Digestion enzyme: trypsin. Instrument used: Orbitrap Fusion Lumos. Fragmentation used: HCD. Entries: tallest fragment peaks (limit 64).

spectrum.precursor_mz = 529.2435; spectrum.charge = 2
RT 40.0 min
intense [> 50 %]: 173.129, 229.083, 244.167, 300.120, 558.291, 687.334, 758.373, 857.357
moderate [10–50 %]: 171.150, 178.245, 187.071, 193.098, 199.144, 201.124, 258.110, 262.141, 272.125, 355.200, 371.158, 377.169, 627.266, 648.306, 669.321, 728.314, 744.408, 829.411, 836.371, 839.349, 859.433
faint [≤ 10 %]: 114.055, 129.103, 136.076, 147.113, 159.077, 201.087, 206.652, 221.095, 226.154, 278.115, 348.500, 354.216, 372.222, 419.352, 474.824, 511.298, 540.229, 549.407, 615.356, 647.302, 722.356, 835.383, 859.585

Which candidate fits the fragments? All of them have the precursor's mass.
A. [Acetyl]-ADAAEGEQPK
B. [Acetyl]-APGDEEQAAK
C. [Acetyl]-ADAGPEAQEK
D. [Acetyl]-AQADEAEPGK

A, that is, [Acetyl]-ADAAEGEQPK.

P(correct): 0.99
Explained peaks: 114.055 (b1); 129.103 (y1-18); 147.113 (y1); 159.077 (internal DA-28); 187.071 (internal DA); 201.087 (a2); 226.154 (y2-18); 229.083 (b2); 244.167 (y2); 258.110 (internal EQ); 272.125 (a3); 300.120 (b3); 354.216 (y3-18); 355.200 (y3-17); 371.158 (b4); 372.222 (y3); 558.291 (y5); 669.321 (y6-18); 687.334 (y6); 758.373 (y7); 829.411 (y8)